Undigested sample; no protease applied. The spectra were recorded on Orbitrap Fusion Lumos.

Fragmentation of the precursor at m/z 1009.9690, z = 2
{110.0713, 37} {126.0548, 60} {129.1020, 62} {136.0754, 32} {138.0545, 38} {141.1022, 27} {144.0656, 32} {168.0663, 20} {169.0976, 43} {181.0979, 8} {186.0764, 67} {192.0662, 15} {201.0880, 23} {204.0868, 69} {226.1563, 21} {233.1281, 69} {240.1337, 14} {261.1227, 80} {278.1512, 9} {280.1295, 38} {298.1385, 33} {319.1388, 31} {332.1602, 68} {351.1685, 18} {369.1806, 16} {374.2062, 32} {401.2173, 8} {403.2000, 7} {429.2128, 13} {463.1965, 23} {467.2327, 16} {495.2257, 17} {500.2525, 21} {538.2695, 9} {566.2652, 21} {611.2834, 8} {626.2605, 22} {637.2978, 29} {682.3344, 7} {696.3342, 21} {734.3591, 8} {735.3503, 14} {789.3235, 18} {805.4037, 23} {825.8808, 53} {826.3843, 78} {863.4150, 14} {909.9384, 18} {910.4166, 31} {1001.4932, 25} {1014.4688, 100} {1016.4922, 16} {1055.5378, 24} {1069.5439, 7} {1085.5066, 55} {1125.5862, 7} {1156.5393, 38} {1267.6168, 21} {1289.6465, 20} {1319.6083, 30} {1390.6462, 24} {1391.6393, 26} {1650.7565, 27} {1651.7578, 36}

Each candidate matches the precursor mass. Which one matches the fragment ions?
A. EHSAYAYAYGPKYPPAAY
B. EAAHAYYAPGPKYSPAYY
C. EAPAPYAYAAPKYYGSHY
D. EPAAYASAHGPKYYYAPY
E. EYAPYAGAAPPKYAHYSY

The answer is EAPAPYAYAAPKYYGSHY, option C.

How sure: very strong, 99%
Interpreted peaks: {"110.07": "immonium H", "136.08": "immonium Y", "201.09": "b2", "240.13": "int. APA", "280.13": "b3-H2O", "298.14": "b3", "319.14": "y2", "332.16": "int. APY", "351.17": "b4-H2O", "369.18": "b4", "403.20": "int. APYA", "429.21": "int. PAPY", "463.20": "y4", "495.23": "int. PYAY", "500.25": "int. PAPYA", "566.27": "int. PYAYA", "611.28": "b6-H2O", "626.26": "y5", "637.30": "int. PYAYAA", "696.33": "int. PKYYGS", "789.32": "y6", "825.88": "y14^2+", "826.38": "y14^2+ 13C", "909.94": "y16^2+", "910.42": "b17-H2O^2+", "1014.47": "y8", "1085.51": "y9", "1156.54": "y10", "1319.61": "y11", "1390.65": "y12", "1391.64": "y12 13C", "1650.76": "y14", "1651.76": "y14 13C"}